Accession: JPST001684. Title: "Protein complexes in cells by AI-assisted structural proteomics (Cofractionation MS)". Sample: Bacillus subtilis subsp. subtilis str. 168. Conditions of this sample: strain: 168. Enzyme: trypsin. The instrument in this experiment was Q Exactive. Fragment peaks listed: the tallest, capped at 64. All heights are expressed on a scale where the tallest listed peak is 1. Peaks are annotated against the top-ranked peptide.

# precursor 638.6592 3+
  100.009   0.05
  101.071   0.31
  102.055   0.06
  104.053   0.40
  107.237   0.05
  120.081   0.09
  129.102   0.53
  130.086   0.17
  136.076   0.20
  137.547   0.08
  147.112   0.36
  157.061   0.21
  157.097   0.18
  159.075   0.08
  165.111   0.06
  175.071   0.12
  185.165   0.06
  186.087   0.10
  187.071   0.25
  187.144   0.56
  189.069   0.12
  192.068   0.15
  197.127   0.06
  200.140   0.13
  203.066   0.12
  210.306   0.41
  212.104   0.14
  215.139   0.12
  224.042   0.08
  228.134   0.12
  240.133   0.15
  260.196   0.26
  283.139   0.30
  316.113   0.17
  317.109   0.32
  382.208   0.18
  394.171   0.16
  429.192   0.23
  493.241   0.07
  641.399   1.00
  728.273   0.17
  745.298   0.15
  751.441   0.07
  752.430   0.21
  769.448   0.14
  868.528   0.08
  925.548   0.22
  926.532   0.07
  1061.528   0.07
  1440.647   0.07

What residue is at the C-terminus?
K (lysine).

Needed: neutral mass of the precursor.
Neutral mass: 1912.956 Da; formula: (m/z − 1.00728) × 3.

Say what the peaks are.
101.071 (imm Q), 102.055 (imm E), 104.053 (imm M), 129.102 (y1-H2O), 130.086 (y1-NH3), 147.112 (y1), 175.071 (a2), 203.066 (b2), 260.196 (y2), 283.139 (internal-PNA), 316.113 (internal-GEE), 317.109 (b3), 382.208 (internal-GVQP), 641.399 (y6), 728.273 (b7-NH3), 745.298 (b7), 752.430 (y7-NH3), 769.448 (y7), 868.528 (y8), 925.548 (y9)

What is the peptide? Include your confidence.
1) SDNIGEEIMGVQPNAVLK (confidence 99%)

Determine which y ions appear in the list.
y1, y2, y6, y7, y8 and y9.

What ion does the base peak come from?
m/z 641.399, ion y6, the last 6 residues (PNAVLK), charge 1+.

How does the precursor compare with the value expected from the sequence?
The calculated m/z comes out at 638.6594, for an error of -0.3 ppm.

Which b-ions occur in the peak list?
b2, b3 and b7.